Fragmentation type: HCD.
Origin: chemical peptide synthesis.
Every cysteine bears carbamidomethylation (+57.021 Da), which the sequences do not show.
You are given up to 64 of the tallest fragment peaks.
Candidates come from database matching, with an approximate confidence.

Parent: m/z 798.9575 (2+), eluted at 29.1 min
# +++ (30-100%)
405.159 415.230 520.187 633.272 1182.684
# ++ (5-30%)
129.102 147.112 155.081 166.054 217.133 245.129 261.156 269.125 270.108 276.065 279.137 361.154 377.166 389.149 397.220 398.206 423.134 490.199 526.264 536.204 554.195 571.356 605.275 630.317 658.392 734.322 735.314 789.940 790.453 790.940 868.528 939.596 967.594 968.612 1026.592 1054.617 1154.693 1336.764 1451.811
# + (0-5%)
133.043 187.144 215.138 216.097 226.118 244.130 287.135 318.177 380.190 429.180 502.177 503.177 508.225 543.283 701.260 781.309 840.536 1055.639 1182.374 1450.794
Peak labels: 147.112 -> y1, 261.156 -> y2, 318.177 -> y3, 415.230 -> y4, 543.283 -> y5, 630.317 -> y6, 215.138 -> b2, 571.356 -> b5, 658.392 -> b6, 868.528 -> b8, 967.594 -> b9, 1054.617 -> b10, 1182.684 -> b11, 1336.764 -> b13, 1450.794 -> b14, 129.102 -> y1-H2O, 244.130 -> y2-NH3, 397.220 -> y4-H2O, 398.206 -> y4-NH3, 526.264 -> y5-NH3, 187.144 -> a2, 939.596 -> a9, 1154.693 -> a11, 789.940 -> parent-H2O^2+, 790.453 -> parent-NH3^2+, 269.125 -> int(PGN)
Best hit: LTLSRSPLVSQPGNK
Confidence: 99%
Modifications: none | Chemical formula: C69H121N21O22 | Theoretical neutral mass: 1595.8995 Da | Precursor error: +0.6 ppm | Bonds covered: 10 of 14 | Neutral mass: 1595.900 Da | Order not shown by the fragments: L1-T2, L3-R5, P7-L8